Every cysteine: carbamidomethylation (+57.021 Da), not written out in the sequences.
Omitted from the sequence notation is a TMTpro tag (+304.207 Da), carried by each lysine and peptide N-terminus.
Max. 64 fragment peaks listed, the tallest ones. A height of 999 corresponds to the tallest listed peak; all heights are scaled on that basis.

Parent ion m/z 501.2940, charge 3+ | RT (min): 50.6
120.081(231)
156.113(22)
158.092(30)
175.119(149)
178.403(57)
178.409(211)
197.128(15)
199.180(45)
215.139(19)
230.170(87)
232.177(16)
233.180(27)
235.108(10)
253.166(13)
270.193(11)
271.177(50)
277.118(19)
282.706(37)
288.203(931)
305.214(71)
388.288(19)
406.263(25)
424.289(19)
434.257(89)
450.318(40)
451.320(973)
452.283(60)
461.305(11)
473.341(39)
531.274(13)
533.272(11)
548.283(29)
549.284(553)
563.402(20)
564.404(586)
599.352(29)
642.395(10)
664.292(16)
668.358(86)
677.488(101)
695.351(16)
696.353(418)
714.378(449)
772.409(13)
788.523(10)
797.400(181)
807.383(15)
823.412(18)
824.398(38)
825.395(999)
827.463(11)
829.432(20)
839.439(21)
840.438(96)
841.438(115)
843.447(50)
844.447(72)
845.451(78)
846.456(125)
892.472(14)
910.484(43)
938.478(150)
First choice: EDFEIIK, 55%; else EDFEILK, 35%
Ions assigned for the leading candidate:
ion	m/z
b_4	825.40
y_1	451.32
y_2	564.40
b_2	549.28
b_3	696.35
Imm-F	120.08
a_4	797.40
b_5	938.48
y_3	677.49
b_1	434.26
a_3	668.36
tag ion	305.21
a_5	910.48
y_2++	282.71
a_1	406.26
FE internal	277.12
b_4-H2O	807.38
b_2-H2O	531.27
y_4-H2O	788.52

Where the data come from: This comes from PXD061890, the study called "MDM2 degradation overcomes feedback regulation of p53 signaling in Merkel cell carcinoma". The sample derives from Homo sapiens. Proteolytic enzyme: trypsin. The instrument was Orbitrap Fusion Lumos, and the fragmentation method was HCD.